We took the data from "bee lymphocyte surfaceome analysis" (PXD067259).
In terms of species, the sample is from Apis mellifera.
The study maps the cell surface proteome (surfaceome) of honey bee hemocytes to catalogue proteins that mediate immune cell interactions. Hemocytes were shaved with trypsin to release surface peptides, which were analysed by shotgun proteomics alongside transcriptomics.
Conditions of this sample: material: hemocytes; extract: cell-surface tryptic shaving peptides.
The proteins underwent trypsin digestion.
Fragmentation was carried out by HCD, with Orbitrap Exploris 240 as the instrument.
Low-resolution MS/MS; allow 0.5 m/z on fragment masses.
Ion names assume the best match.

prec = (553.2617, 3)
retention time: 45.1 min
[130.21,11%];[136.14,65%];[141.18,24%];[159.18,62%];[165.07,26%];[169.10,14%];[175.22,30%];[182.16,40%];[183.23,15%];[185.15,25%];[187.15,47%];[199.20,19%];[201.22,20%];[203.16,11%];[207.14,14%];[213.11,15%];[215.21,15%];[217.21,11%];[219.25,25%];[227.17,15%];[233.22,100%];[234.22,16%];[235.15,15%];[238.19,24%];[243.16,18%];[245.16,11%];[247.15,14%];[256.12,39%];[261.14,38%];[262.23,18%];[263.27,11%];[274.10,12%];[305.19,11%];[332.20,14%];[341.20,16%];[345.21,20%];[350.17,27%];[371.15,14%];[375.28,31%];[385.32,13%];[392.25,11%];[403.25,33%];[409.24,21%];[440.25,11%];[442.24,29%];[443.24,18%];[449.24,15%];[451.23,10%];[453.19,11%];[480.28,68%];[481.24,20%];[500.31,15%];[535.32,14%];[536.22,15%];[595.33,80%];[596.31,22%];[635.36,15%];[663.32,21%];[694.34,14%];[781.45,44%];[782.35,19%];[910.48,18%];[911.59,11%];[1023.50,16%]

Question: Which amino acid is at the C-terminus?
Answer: Arginine, i.e. R.

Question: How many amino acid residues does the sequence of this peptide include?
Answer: It contains 15 residues.

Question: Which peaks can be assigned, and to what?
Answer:
159.18  a2
169.10  b2-H2O
175.22  y1
187.15  b2
256.12  b3-H2O
274.10  b3
305.19  y2-NH3
371.15  b4-H2O
392.25  y3-NH3
409.24  y3
480.28  y4
481.24  y4 iso1
536.22  b5
595.33  y5
596.31  y5 iso1
635.36  b6 or y11++
694.34  y6
781.45  y7
782.35  y7 iso1
910.48  y8
911.59  y8 iso1
1023.50  y9

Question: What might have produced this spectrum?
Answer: GESDFVLESVDASFR
Conf.: high, 99%
Runners-up: nothing close

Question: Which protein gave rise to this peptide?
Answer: Translocon-associated protein subunit alpha (LOC551353, A0A7M7RAK6), residues 95 to 109.

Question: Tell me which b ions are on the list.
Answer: b2, b3 and b5.

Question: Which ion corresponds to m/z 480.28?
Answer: The peak at m/z 480.28 is the ion y4, which here means the last 4 residues (ASFR), charge 1+.